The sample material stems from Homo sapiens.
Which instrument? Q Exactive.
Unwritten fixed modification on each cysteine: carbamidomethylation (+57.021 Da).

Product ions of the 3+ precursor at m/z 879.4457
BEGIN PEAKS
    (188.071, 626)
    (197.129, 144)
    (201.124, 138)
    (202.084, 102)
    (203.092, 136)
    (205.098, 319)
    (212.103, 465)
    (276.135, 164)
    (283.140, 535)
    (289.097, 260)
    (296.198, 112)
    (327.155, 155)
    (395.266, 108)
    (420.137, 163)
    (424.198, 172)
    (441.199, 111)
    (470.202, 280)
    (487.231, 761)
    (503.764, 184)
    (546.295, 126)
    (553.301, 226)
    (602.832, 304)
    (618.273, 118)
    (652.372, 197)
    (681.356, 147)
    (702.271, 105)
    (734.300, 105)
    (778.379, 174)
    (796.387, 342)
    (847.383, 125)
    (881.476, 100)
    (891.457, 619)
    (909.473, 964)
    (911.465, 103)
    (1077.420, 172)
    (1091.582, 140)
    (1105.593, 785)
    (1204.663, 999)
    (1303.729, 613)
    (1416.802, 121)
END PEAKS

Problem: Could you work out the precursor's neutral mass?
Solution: (m/z − 1.00728) × 3 = 2635.315 Da.

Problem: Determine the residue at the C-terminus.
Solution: Tryptophan, i.e. W.

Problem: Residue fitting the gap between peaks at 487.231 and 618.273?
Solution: Measured gap 131.042 versus residue mass 131.040: a match to methionine (M).

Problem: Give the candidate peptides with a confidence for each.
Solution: IDLETHSLPVVVISNICQMPNAW (0.99)

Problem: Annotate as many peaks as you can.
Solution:
1204.663	b(11)
909.473	b(8)
1105.593	b(10)
487.231	y(4)
891.457	b(8)-H2O
1303.729	b(12)
283.140	internal-PNA
212.103	internal-PN
796.387	b(7)
205.098	y(1)
602.832	b(11)^2+
470.202	y(4)-NH3
289.097	internal-CQ
553.301	b(10)^2+
652.372	b(12)^2+
503.764	b(9)^2+
778.379	b(7)-H2O
276.135	y(2)
420.137	internal-CQM
197.129	internal-PV
201.124	a(2)
1416.802	b(13)
618.273	y(5)
296.198	internal-PVV
395.266	internal-PVVV
202.084	internal-SN
881.476	a(8)

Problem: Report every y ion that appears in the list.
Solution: y1, y2, y4 and y5.

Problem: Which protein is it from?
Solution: Signal transducer and activator of transcription 3 (STAT3, P40763), residues 452 to 474.

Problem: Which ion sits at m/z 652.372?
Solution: That's b(12)^2+ at m/z 652.372, in other words the first 12 residues (IDLETHSLPVVV), charge 2+.